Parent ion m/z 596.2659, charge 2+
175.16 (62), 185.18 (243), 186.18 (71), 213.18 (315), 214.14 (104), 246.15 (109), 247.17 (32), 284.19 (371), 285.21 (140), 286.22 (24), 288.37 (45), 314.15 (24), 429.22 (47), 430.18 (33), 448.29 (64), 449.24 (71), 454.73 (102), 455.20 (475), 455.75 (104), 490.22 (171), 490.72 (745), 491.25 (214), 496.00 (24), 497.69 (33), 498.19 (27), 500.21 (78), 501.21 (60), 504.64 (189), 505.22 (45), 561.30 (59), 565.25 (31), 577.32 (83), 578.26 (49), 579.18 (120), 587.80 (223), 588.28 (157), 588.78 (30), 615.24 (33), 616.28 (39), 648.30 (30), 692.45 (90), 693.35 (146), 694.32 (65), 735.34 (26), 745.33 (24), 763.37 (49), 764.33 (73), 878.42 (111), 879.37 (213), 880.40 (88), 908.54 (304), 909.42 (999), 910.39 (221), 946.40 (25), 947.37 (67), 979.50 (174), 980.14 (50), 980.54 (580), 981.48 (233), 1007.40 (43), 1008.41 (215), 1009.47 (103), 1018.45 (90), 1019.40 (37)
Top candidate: ALEDADEC(+57.02)IR (90%)
PTMs: carbamidomethylation on C8 | Formula: C47H78N14O20S | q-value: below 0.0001 | Source protein: Uncharacterized protein (AB1Y20_005325, A0AB34J5M3) | Measured neutral mass: 1190.517 Da
Annotation:
175.16: y1+
185.18: b2+
288.37: y2+
314.15: b3+
429.22: b4+
448.29: y3+
500.21: b5+
577.32: y4+
615.24: b6+
692.45: y5+
745.33: y6-H2O+
763.37: y6+
878.42: y7+
1007.40: y8+

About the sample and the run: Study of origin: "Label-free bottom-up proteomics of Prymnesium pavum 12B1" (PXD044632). Species: Prymnesium parvum. The digesting enzyme was trypsin. Instrument and fragmentation method: Orbitrap Fusion, CID. Fragment tolerance: 0.5 m/z.